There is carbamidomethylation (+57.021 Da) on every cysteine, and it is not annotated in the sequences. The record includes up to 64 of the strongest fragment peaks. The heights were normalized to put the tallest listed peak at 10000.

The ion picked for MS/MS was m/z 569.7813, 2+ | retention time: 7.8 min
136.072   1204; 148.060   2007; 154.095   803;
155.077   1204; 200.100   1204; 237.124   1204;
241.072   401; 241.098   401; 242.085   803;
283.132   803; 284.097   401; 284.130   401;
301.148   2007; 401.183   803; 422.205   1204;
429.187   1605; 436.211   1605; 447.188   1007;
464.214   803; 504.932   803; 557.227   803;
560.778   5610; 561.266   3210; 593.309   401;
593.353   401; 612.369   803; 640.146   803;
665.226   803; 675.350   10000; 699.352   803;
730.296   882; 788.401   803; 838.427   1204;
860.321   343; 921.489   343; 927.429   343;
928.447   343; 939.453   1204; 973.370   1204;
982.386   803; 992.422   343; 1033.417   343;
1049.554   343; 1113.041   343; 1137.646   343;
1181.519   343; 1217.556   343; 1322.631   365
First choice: QATYPGVQM[+15.9949]K
Conf.: near certain, 99%
Modifications: oxidation on M9; Precursor mass error: -0.7 ppm; Bond coverage: 5 of 9; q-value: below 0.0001; Measured neutral mass: 1137.548 Da; Residues the ladder does not order: Q1-A2, G6-V7, Q8-K10
Ions assigned:
b_2: 200.100
b_3: 301.148
y_3: 422.205
b_4-NH3: 447.188
b_4: 464.214
precursor-H2O(2+): 560.778
b_5: 561.266
y_6: 675.350
b_7-H2O: 699.352
y_7: 838.427
b_9-CH4SO: 928.447
y_8: 939.453

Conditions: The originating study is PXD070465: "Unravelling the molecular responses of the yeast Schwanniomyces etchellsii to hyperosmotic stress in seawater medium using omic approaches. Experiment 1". Schwanniomyces etchellsii was grown in freshwater-based (YPD) or seawater-based (SW-YPD) medium and sampled at different growth stages. Proteomes were compared to find molecular features behind its halotolerance. The sample: organism: Schwanniomyces etchellsii; strain: CECT 11406; material: yeast cells. The digesting enzyme was trypsin. The measurements were made on TripleTOF 6600+.